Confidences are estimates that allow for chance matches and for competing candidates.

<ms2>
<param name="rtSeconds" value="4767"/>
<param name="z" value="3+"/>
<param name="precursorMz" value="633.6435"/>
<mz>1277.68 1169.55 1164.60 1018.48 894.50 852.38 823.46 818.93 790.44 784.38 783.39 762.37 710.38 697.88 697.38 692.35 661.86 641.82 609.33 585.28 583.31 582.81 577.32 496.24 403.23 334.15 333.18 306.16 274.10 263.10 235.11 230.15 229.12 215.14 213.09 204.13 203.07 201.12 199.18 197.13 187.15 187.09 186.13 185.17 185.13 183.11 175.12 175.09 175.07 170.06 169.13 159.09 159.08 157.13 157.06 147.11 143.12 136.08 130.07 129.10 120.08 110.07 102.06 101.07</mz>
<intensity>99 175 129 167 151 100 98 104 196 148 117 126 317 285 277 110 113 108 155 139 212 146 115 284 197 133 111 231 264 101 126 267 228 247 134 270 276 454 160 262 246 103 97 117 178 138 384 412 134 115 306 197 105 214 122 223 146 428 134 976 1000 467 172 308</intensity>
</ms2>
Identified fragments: 147.11 y1 +K; 852.38 y6; 1169.55 y9 +GFL; 585.28 y9 2+; 641.82 y10 2+ +L; 692.35 y11 2+ +T; 203.07 b2 +SD; 274.10 b3 +A; 129.10 y1-H2O; 175.07 a2; 101.07 imm(Q); 102.06 imm(E); 110.07 imm(H); 120.08 imm(F); 136.08 imm(Y)
Putative peptide: SDALETLGFLNHYQM(diox)K - about even
Precursor neutral mass: 1897.909 Da

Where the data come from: Species: Homo sapiens. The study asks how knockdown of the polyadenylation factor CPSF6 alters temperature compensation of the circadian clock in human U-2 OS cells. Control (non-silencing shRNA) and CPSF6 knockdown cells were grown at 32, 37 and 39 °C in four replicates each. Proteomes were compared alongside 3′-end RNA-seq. Cells lysed in 4% SDS, reduced/alkylated, acetone-precipitated, LysC/trypsin digested, SDB-RPS StageTip cleanup; 120-min gradient on 50-cm C18 column, nanoLC 1200 coupled to Q Exactive HF-X, data-dependent top-15, label-free quantification. The sample: strain: U-2 OS; material: cells. The proteins had been digested by trypsin. Spectra were acquired by HCD fragmentation.